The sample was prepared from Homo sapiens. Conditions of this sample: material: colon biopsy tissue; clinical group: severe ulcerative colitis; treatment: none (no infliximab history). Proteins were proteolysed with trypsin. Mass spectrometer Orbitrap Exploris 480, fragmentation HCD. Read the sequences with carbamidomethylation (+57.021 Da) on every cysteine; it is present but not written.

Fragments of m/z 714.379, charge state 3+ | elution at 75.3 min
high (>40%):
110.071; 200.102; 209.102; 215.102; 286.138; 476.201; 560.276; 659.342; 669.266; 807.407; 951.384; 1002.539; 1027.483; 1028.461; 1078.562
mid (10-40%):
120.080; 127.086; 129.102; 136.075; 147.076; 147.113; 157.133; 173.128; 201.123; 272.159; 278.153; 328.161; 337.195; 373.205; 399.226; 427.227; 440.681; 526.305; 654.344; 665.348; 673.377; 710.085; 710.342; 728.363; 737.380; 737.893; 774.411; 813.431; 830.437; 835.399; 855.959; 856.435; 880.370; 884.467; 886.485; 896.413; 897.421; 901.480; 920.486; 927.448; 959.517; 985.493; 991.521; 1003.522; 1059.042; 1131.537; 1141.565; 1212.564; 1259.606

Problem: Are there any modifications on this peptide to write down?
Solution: Yes, the peptide has carbamylation on K14.

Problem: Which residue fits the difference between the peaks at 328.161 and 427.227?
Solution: They sit 99.066 apart, and that matches valine (V) (residue mass 99.068).

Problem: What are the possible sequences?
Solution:
- AQQVSQGLDVLTAK(carb)VENAAR (90%)

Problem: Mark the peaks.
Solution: 200.10 is b2; 286.14 is int. GLD; 328.16 is b3; 427.23 is b4; 560.28 is y5; 659.34 is y6; 665.35 is y12++; 830.44 is y7; 855.96 is b16++; 884.47 is y8-NH3; 901.48 is y8; 927.45 is b9; 985.49 is y9-NH3; 1002.54 is y9

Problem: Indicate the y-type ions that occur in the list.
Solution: y5, y6, y7, y8, y9 and y12.

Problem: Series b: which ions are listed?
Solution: b2, b3, b4, b9 and b16.